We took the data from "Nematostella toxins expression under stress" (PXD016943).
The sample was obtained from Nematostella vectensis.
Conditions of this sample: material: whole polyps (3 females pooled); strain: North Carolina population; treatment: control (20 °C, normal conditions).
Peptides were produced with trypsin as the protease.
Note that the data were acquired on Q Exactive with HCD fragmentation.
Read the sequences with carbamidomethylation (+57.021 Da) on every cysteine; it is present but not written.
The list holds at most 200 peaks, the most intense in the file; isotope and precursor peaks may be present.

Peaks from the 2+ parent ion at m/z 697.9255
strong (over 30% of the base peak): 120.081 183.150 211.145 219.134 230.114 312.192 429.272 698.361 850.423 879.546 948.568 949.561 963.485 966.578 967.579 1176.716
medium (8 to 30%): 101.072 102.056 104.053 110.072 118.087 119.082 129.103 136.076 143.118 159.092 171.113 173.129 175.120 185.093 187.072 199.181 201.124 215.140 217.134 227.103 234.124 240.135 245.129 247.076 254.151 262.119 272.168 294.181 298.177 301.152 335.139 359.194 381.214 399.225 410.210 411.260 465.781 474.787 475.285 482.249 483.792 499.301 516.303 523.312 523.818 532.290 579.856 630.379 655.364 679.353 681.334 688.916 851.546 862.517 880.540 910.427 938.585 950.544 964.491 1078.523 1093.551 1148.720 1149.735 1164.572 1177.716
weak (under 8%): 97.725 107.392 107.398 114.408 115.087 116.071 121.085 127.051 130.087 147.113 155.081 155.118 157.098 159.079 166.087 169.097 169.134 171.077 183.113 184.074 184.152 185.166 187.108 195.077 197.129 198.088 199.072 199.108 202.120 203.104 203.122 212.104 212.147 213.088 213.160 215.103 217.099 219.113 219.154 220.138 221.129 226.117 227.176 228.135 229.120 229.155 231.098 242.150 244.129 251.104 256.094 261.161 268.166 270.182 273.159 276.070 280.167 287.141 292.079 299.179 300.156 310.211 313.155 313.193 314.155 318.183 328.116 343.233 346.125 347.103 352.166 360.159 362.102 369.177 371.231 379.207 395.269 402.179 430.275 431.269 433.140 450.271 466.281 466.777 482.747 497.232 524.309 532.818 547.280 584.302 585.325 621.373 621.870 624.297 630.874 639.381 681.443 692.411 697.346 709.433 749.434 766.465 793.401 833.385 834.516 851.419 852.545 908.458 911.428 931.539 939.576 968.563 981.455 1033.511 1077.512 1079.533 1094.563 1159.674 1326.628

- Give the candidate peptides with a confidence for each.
  QTLRPIGISPITV 0.95; TQLRPIGISPITV 0.05

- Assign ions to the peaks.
  a(1)+ 101.072 | y(1)+ 118.087 | y(2)-H2O+ 201.124 | a(2)+ 202.120 | b(2)-H2O+ 212.104 | b(2)-NH3+ 213.088 | y(2)+ 219.134 | y(2)+ 13C 220.138 | b(2)+ 230.114 | PIG internal 268.166 | ISP-H2O internal 280.167 | PIT-H2O internal 294.181 | ISP internal 298.177 | ISP internal 13C 299.179 | PIT internal 312.192 | PIT internal 13C 313.193 | IGIS internal 371.231 | SPIT internal 399.225 | y(4)-H2O+ 411.260 | y(4)+ 429.272 | y(4)+ 13C 430.275 | b(8)-H2O++ 431.269 | b(9)-H2O++ 474.787 | b(9)-H2O++ 13C 475.285 | b(9)++ 483.792 | b(4)+ 499.301 | y(5)+ 516.303 | b(10)-H2O++ 523.312 | b(10)-H2O++ 13C 523.818 | b(11)-H2O++ 579.856 | b(12)-H2O++ 630.379 | b(12)++ 639.381 | a(6)+ 681.443 | precursor-H2O++ 688.916 | b(6)-NH3+ 692.411 | b(6)+ 709.433 | b(7)-NH3+ 749.434 | b(7)+ 766.465 | a(8)+ 851.546 | a(8)+ 13C 852.545 | b(8)-NH3+ 862.517 | b(8)+ 879.546 | a(9)+ 938.585 | b(9)-H2O+ 948.568 | b(9)+ 966.578 | b(9)+ 13C 967.579 | y(11)-NH3+ 1148.720 | b(11)+ 1176.716 | b(11)+ 13C 1177.716

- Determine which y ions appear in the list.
  y1, y2, y4 and y5.

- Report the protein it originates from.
  G domain-containing protein (NEMVEDRAFT_v1g218210, A7SVQ4), residues 272 to 284.